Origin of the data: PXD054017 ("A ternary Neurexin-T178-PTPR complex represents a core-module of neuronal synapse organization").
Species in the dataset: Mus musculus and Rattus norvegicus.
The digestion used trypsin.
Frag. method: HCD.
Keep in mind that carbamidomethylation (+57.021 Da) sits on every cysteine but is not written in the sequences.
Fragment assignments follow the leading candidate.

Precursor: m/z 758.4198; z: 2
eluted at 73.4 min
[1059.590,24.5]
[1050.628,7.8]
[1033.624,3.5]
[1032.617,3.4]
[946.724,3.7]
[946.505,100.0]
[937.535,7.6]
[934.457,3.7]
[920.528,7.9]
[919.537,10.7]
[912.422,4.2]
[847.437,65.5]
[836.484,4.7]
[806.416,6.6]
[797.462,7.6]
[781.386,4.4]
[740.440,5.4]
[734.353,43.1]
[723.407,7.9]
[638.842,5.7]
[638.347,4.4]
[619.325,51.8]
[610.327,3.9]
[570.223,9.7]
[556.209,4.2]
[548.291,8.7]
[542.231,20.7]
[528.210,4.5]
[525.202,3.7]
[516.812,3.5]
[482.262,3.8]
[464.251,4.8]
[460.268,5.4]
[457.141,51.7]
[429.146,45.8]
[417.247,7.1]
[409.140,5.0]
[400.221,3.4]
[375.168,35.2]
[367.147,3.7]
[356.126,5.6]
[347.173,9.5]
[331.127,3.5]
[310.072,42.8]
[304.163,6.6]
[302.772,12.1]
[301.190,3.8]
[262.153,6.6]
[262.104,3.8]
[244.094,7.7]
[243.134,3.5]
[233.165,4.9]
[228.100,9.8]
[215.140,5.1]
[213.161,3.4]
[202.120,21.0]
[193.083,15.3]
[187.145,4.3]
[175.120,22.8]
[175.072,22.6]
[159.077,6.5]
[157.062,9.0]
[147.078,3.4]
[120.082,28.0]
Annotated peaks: 193.083 [y(2)+] | 367.147 [y(4)+] | 482.262 [b(4)+] | 610.327 [b(5)+] | 723.407 [b(6)+] | 836.484 [b(7)+] | 937.535 [b(8)+] | 1050.628 [b(9)+] | 175.072 [y(2)-H2O+] | 262.104 [y(3)-H2O+] | 464.251 [b(4)-H2O+] | 919.537 [b(8)-H2O+] | 460.268 [b(8)-H2O++] | 1032.617 [b(9)-H2O+] | 516.812 [b(9)-H2O++] | 1033.624 [b(9)-H2O+ 13C]
Putative peptide: (pyro)-QKLEQIITLVSSSS
ID confidence: 0.90
Modifications: cyclisation to pyroglutamate on the N-terminus | Matched intensity: 13% | Bond coverage: 8 of 13 | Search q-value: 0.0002 | Neutral mass: 1514.825 Da | Order not fixed by the main ion series: Q1-E4